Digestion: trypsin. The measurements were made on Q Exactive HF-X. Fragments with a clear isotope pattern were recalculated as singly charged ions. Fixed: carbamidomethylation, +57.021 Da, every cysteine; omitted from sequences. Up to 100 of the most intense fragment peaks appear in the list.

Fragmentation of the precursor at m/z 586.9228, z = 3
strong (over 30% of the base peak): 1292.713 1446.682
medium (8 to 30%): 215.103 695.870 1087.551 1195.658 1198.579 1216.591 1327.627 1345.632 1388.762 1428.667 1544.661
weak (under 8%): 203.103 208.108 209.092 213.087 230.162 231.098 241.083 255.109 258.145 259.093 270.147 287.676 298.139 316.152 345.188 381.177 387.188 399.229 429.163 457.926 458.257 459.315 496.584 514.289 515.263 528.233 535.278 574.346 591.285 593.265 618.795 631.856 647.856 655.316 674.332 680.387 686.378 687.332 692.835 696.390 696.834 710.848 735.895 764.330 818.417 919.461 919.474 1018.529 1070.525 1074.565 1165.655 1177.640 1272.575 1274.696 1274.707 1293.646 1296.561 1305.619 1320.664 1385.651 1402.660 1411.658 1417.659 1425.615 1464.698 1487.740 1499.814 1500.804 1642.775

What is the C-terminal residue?
The residue is arginine (R).

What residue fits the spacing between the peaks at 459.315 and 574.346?
Gap: 115.031 | Match: aspartate (D) | Residue mass: 115.027

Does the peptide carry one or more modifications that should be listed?
Yes, the peptide is modified: phosphorylation on S6.

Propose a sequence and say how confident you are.
DVTEES[Phospho]VTEDDKRR 98%

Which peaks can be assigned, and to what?
  203.103 TE-CO internal
  213.087 TE-H2O internal
  215.103 b2+
  230.162 y3++
  231.098 TE internal
  241.083 EE-H2O internal
  259.093 EE internal
  287.676 y4++
  298.139 b3-H2O+
  316.152 b3+
  345.188 y5++
  459.315 y3+
  574.346 y4+
  593.265 y9++
  818.417 y6+
  919.461 y7+
  1018.529 y8+
  1087.551 y9-H3PO4+
  1216.591 y10-H3PO4+
  1296.561 y10-H2O+
  1345.632 y11-H3PO4+
  1425.615 y11-H2O+
  1446.682 y12-H3PO4+
  1544.661 y12+

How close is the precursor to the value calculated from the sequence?
The calculated value is m/z 586.9229, and the resulting error is -0.2 ppm.

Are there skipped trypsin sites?
Count: 2. Location: after K12 and R13.

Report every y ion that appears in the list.
y3, y4, y5, y6, y7, y8, y9 and y12.

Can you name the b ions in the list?
b2 and b3.